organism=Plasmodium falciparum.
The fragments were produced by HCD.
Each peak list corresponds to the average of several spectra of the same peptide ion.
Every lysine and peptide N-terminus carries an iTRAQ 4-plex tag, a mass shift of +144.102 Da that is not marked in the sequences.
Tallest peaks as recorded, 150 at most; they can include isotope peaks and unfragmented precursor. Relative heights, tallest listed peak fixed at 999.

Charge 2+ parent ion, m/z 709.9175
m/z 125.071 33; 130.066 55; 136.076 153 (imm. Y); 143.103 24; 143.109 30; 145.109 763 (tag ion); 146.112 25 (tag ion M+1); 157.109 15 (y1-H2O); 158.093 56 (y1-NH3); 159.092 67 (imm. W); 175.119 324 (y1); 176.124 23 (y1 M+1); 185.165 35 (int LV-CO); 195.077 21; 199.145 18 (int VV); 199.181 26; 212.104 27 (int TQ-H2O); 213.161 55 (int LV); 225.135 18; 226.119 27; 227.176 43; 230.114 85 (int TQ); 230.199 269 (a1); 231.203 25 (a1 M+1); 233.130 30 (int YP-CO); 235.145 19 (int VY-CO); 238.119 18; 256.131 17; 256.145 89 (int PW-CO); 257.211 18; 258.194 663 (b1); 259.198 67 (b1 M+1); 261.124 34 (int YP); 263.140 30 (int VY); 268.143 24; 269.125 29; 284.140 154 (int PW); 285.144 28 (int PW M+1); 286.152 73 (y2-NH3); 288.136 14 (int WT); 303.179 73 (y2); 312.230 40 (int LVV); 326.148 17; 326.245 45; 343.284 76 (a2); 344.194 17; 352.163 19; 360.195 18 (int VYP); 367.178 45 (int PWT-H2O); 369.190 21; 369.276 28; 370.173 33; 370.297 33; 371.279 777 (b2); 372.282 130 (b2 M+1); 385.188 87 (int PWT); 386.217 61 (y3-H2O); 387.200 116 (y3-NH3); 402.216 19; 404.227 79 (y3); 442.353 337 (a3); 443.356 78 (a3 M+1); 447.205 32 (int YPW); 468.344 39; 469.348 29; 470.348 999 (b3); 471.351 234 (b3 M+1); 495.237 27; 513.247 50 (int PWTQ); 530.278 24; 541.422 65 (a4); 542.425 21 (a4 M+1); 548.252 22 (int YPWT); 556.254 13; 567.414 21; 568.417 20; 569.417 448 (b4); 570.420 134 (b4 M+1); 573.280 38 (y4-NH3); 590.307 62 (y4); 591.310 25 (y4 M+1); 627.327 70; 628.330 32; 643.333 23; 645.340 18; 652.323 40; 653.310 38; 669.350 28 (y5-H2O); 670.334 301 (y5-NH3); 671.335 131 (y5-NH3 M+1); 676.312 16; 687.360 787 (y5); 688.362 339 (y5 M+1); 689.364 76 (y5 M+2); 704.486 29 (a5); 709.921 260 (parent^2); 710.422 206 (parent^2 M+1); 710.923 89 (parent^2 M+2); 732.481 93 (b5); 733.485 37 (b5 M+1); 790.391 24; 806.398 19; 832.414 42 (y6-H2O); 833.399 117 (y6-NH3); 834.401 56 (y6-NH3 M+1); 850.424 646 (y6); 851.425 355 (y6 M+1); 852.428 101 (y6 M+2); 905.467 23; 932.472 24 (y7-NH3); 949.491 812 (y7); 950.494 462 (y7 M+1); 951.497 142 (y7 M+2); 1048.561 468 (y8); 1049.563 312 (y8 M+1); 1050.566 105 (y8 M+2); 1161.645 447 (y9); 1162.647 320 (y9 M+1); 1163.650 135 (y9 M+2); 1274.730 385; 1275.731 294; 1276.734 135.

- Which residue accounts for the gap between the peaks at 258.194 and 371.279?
  The residue matching the gap of 113.085 is leucine or isoleucine (L/I), residue mass 113.084.

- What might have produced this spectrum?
  LLVVYPWTQR
Chance of being right: 99%

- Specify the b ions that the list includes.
  b1, b2, b3, b4 and b5.

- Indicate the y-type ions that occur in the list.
  y1, y2, y3, y4, y5, y6, y7, y8 and y9.